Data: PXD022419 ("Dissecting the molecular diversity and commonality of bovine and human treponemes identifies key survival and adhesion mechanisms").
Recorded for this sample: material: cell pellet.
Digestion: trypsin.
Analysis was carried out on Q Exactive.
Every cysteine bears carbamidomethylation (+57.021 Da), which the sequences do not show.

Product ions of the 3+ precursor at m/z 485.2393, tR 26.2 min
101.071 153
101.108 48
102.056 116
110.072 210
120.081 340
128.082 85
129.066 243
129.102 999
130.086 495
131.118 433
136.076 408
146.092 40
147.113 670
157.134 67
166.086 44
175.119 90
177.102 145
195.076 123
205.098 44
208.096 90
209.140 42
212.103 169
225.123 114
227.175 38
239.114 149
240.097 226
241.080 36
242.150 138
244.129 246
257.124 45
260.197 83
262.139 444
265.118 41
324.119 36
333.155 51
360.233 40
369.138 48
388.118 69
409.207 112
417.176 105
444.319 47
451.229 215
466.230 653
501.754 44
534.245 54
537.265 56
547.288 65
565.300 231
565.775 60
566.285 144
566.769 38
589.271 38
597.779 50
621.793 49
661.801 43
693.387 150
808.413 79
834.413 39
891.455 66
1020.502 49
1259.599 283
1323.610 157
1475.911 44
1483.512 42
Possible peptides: {"IQQEM[Oxidation]DKVGFDK": "very high, 99%"}
Intensity explained: 57% | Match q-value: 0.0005 | Protein: Putative peptidase (ygeY, A0A0B7GUD4) | Residues: 44-55 | Measured neutral mass: 1452.696 Da | Order taken from the database: I1-Q2, Q3-M5
Peak identities:
101.071 153 Q immonium
101.108 48 K immonium
102.056 116 E immonium
110.072 210 none
120.081 340 F immonium
128.082 85 none
129.066 243 none
129.102 999 y1-H2O+
130.086 495 y1-NH3+
131.118 433 none
136.076 408 none
146.092 40 none
147.113 670 y1+
157.134 67 none
166.086 44 none
175.119 90 none
177.102 145 int. GF-CO
195.076 123 none
205.098 44 int. GF
208.096 90 none
209.140 42 none
212.103 169 none
225.123 114 b2-NH3+
227.175 38 none
239.114 149 none
240.097 226 none
241.080 36 none
242.150 138 b2+
244.129 246 y2-H2O+
257.124 45 int. QQ
260.197 83 none
262.139 444 y2+
265.118 41 none
324.119 36 none
333.155 51 none
360.233 40 none
369.138 48 none
388.118 69 none
409.207 112 y3+
417.176 105 none
444.319 47 none
451.229 215 none
466.230 653 y4+
501.754 44 none
534.245 54 y9-NH3++
537.265 56 none
547.288 65 y5-H2O+
565.300 231 y5+
565.775 60 none
566.285 144 none
566.769 38 none
589.271 38 none
597.779 50 y10-H2O++
621.793 49 none
661.801 43 y11-H2O++
693.387 150 y6+
808.413 79 y7+
834.413 39 none
891.455 66 y8-CH4SO+
1020.502 49 y9-CH4SO+
1259.599 283 none
1323.610 157 none
1475.911 44 none
1483.512 42 none